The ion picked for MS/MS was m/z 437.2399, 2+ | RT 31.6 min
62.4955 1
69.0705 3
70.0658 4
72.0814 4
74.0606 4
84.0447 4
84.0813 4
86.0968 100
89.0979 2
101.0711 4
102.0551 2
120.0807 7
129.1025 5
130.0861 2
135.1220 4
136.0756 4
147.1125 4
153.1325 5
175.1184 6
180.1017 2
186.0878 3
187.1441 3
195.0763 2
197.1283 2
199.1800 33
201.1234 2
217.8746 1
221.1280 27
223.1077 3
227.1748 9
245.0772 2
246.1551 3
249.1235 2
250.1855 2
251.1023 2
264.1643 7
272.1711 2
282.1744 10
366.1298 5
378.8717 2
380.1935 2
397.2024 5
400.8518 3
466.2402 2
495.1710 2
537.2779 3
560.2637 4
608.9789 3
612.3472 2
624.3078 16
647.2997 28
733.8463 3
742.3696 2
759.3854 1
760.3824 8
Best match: ILSYDEK(+6) (prob. 0.99)
Modified residues: a heavy SILAC label on K7
Chemical formula: C33[13C]6H62N8O14
Precursor error: +7.5 ppm
Bonds covered: 6 of 6
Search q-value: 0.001
Protein: A-type potassium channel modulatory protein DPP6 (Dpp6, Q9Z218)
Location: 429-435
Taxon: Mus musculus
Measured neutral mass: 872.465 Da
Matched peaks: {"y1": 153.1325, "y2": 282.1744, "y3": 397.2024, "y4": 560.2637, "y5": 647.2997, "y6": 760.3824, "b2": 227.1748, "y1-18": 135.1220, "y2-18": 264.1643, "y6-18": 742.3696, "a2": 199.1800, "internal LS": 201.1234, "internal SY-28": 223.1077, "internal DE": 245.0772, "internal SY": 251.1023, "internal SYD": 366.1298, "internal SYDE": 495.1710, "imm. E-18": 84.0447, "imm. L/I": 86.0968, "imm. E": 102.0551, "imm. Y": 136.0756}

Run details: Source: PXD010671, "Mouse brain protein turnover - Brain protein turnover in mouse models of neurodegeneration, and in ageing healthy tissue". Organism: Mus musculus. The sample: medium: heavy lysine (13C6-lysine) diet. Peptides were produced with trypsin as the protease. The mass spectrometer used was Q Exactive, with HCD as the fragmentation method.